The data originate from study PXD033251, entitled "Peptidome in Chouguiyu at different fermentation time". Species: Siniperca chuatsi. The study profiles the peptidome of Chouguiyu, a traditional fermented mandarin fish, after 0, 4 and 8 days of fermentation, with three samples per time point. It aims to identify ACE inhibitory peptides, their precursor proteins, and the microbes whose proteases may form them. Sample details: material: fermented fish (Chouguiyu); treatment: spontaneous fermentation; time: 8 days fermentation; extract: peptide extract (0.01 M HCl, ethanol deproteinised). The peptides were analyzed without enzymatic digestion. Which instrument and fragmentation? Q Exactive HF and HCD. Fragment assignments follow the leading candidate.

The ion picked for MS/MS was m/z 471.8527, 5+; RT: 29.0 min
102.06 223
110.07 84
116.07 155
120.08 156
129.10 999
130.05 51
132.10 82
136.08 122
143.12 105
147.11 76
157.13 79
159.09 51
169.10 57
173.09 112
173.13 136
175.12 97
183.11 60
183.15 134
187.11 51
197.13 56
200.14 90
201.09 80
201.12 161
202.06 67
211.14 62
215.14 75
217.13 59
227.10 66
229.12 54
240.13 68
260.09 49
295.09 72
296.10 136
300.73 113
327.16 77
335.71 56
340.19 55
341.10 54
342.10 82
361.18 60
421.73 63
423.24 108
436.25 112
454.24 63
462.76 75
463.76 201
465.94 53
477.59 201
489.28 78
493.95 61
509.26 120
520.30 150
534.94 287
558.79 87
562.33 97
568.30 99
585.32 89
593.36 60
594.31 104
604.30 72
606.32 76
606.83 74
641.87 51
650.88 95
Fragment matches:
mz,ion
423.24,y6++
509.26,y8++
558.79,y9++
594.31,y10++
129.10,b2++
436.25,b7++
130.05,y1-H2O
585.32,internal-WRKN
102.06,imm E
159.09,imm W
Best hit: KKEVKEEPAEAVGDWRKNIE
ID confidence: 0.90
Elemental formula: C103H167N29O34; Theoretical neutral mass: 2354.2230 Da; Error: +1.7 ppm; Backbone bonds with an ion: 6 of 19; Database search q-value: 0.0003; From protein: Troponin I (B9VJM2); Residues: 140-159